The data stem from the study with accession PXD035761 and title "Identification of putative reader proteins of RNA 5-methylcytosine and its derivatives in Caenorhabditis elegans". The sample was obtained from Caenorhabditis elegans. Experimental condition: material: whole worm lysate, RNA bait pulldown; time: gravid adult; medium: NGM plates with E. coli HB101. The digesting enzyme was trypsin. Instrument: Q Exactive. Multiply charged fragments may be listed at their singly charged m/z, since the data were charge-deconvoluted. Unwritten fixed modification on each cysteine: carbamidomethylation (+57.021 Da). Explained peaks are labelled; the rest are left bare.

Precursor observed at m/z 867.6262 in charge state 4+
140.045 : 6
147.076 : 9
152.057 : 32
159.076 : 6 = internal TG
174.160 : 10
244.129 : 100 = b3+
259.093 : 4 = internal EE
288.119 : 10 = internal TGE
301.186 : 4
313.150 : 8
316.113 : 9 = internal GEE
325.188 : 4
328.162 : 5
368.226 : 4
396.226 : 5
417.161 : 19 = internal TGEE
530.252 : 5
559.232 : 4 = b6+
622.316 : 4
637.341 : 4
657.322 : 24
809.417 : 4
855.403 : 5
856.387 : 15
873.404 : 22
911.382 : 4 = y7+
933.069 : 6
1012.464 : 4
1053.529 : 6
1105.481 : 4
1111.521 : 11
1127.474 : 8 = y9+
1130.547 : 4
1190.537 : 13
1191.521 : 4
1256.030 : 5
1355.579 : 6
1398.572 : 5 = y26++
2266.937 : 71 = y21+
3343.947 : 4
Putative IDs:
1. AATGEEISAEELGGADLHCGESGVTDYYAHN[+0.9840]DK [45%]